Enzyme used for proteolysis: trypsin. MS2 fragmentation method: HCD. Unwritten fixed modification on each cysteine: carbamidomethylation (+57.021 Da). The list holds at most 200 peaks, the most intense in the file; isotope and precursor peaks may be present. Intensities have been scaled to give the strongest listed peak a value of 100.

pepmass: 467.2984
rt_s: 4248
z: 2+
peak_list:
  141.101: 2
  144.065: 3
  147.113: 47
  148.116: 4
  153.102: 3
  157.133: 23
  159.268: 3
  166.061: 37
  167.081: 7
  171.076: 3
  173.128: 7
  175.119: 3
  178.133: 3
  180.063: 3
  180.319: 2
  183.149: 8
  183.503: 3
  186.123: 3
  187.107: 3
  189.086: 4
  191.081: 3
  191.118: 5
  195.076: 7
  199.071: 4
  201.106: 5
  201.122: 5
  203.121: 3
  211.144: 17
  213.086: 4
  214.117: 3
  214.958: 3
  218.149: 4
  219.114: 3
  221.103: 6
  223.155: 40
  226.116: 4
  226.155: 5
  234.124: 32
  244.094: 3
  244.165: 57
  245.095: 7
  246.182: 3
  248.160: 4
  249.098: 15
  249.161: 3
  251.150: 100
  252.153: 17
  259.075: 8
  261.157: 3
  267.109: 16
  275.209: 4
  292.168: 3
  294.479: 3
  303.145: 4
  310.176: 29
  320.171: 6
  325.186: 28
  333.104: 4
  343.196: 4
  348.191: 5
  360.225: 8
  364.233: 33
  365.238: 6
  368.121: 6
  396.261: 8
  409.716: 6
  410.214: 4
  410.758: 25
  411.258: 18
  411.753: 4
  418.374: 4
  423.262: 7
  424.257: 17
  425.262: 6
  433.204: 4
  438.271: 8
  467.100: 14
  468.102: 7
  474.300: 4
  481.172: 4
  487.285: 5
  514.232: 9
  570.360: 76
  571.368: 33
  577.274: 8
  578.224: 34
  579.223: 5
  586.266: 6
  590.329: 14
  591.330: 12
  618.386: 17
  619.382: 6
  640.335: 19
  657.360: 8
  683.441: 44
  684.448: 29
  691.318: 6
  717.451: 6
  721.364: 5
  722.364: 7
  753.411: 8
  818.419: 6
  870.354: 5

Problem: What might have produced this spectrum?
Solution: IHLPLNVK (99%)

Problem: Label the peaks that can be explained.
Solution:
147.113	y1
148.116	y1 isotope
223.155	a2
246.182	y2
251.150	b2
252.153	b2 isotope
325.186	internal PLN
343.196	y3-NH3
360.225	y3
364.233	b3
365.238	b3 isotope
410.758	y7^2+
411.258	y7^2+ isotope
424.257	internal PLNV
425.262	internal PLNV isotope
438.271	internal LPLN
570.360	y5
571.368	y5 isotope
683.441	y6
684.448	y6 isotope

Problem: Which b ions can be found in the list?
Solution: b2 and b3.